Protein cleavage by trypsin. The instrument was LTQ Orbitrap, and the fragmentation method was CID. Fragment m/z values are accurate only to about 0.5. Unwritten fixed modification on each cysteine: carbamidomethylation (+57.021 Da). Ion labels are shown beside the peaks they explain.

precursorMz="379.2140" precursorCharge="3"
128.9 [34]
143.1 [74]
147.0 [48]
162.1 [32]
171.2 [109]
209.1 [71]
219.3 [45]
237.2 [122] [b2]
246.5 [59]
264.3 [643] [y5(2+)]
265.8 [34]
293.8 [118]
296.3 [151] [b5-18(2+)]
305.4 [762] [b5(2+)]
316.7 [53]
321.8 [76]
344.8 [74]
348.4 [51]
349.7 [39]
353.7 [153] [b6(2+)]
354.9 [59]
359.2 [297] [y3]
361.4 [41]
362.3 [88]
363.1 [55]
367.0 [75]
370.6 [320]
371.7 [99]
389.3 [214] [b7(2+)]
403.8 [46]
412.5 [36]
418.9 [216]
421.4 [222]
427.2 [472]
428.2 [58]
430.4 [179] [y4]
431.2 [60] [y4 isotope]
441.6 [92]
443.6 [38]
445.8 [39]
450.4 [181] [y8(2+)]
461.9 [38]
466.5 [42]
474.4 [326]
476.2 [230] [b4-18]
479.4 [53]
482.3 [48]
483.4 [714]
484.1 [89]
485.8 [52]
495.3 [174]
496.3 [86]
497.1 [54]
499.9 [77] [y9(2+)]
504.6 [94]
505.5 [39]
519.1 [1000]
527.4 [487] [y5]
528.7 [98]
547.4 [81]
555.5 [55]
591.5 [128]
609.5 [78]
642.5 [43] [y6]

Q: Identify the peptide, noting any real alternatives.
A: HVEKDPALAR
Match probability: 99%

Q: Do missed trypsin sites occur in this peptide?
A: 1 missed, following K4.

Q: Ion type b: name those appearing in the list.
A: b2, b5, b6 and b7.

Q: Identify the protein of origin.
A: Chaperone protein ClpB (clpB, A0A8G2MPI4, Rhizobium leguminosarum), residues 323 to 332.

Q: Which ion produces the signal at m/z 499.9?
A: The peak at m/z 499.9 is the ion y9(2+), which here means the last 9 residues (VEKDPALAR), charge 2+.